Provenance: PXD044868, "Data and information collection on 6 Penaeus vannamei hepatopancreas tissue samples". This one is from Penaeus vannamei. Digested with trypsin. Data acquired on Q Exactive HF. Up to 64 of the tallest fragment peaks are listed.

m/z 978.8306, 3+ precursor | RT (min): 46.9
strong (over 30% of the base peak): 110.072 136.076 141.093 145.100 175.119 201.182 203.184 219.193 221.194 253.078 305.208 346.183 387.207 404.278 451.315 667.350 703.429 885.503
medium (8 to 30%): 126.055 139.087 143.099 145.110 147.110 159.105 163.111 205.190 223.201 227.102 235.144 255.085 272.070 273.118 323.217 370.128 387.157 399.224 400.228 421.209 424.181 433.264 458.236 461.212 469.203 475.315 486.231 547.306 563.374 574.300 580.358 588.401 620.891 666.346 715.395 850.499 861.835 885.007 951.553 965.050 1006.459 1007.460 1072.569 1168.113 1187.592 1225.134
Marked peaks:
  110.072 Imm-H
  136.076 Imm-Y
  273.118 b3
  387.157 b4
  451.315 y1
  458.236 a5
  469.203 b5-17
  486.231 b5
  563.374 y4^2
  580.358 y2
  620.891 y5^2
  885.007 y9^2
  1006.459 b9
  1225.134 y14^2
Putative IDs:
* TGNNVDYEIC[+57.0215]HYLDDK[+304.2054]LEK[+304.2054]: 0.99
Modified residues: carbamidomethylation on C10, an iTRAQ 8-plex tag on K16 and an iTRAQ 8-plex tag on K19
Error: +0.3 ppm
Matched intensity: 20%
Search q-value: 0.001
Precursor neutral mass: 2933.470 Da